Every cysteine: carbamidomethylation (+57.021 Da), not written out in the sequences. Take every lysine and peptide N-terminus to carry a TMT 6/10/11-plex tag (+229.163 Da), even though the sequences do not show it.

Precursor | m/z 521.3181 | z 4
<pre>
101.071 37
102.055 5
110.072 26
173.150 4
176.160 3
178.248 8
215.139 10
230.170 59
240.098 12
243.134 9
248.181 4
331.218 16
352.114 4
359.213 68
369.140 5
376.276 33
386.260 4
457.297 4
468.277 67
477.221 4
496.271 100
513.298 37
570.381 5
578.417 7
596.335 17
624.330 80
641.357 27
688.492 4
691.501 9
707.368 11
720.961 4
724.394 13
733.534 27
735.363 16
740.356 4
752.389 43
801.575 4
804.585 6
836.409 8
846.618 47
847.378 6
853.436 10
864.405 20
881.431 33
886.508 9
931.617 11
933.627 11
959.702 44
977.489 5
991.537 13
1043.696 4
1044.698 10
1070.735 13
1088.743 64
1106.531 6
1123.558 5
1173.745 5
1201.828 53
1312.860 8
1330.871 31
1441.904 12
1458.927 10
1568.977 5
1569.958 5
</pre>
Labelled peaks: 101.071 Imm-Q, 102.055 Imm-E, 110.072 Imm-H, 215.139 internal EL-CO, 230.170 whole tag, 243.134 internal EL, 331.218 a1, 359.213 b1, 376.276 y1, 468.277 a2, 496.271 b2, 596.335 a3, 624.330 b3, 720.961 y8-H2O^2, 724.394 a4, 733.534 y2, 735.363 b4-NH3, 752.389 b4, 846.618 y3, 853.436 a5, 864.405 b5-NH3, 881.431 b5, 959.702 y4, 977.489 b6-NH3, 1070.735 y5-H2O, 1088.743 y5, 1106.531 b7-NH3, 1123.558 b7, 1201.828 y6, 1312.860 y7-H2O, 1330.871 y7, 1441.904 y8-NH3, 1458.927 y8, 1568.977 y9-H2O, 1569.958 y9-NH3
Proposed peptide: EHQQELEILKK
Match probability: 99%
Modified residues: only the fixed ones; Monoisotopic mass: 2081.2453 Da; Cleavages seen: 10 of 10; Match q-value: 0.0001; Source protein: Golgin subfamily A member 4 (GOLGA4, Q13439); Protein positions: 1959-1969; Protein's organism: Homo sapiens; Precursor neutral mass: 2081.243 Da

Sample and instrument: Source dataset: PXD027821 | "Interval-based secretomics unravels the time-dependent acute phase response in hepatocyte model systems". The sample was obtained from Homo sapiens. The sample: material: secretome (cell culture supernatant). Digestion protease: trypsin. Measurements were performed with Q Exactive as the instrument.